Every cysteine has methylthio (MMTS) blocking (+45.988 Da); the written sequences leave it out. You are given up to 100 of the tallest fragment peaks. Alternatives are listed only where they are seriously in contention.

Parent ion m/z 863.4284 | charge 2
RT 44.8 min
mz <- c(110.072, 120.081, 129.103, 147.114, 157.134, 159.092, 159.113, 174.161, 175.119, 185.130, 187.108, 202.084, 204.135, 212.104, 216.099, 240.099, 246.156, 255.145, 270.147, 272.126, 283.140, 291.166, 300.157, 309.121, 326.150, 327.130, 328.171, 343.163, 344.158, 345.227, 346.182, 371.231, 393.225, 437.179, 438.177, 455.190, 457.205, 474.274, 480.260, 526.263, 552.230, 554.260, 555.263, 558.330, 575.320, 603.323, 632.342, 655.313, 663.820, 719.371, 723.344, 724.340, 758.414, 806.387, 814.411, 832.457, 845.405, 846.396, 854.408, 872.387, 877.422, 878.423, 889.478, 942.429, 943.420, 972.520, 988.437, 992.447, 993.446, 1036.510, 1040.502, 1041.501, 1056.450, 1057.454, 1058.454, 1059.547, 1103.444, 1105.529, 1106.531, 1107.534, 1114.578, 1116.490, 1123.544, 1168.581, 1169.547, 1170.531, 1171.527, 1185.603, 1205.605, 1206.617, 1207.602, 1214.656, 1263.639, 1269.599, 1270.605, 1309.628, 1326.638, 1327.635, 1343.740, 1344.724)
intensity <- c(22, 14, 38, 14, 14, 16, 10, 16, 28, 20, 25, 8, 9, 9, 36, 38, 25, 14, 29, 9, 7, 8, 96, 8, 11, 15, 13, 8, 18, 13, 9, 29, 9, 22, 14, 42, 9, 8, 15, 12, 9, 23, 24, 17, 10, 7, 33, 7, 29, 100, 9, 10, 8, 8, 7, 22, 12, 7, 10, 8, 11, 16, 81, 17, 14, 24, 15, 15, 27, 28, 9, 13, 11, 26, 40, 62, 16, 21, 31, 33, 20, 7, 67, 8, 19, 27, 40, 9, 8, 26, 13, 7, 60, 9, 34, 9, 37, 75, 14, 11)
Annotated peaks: 719.371 y7; 300.157 b3; 889.478 y9; 1327.635 y13; 1123.544 y11; 1059.547 y11-CH4SO; 1263.639 y13-CH4SO; 1270.605 y12; 1107.534 y11-NH3 isotope; 632.342 y6; 1106.531 y11-NH3; 175.119 y1; 1036.510 y10; 1206.617 y12-CH4SO; 246.156 y2; 972.520 y10-CH4SO; 832.457 y8; 1105.529 y11-H2O; 185.130 b2; 120.081 immonium F; 157.134 a2; 345.227 y3; 575.320 y5; 272.126 int DVG; 1309.628 y13-H2O; 343.163 int ADVG; 474.274 y4; 603.323 b6; 655.313 y13-H2O(2+)
Putative peptide: LADVGFSM(ox)GISGTEVAR
Confidence: very high, 99%
Not ruled out: nothing close
Cleavages seen: 15 of 16
Organism: Saccharomyces cerevisiae

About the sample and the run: The sample material stems from Saccharomyces cerevisiae. Conditions of this sample: material: mitochondria; method: Orbitrap Exploris 480, DDA positive mode. Digest: trypsin.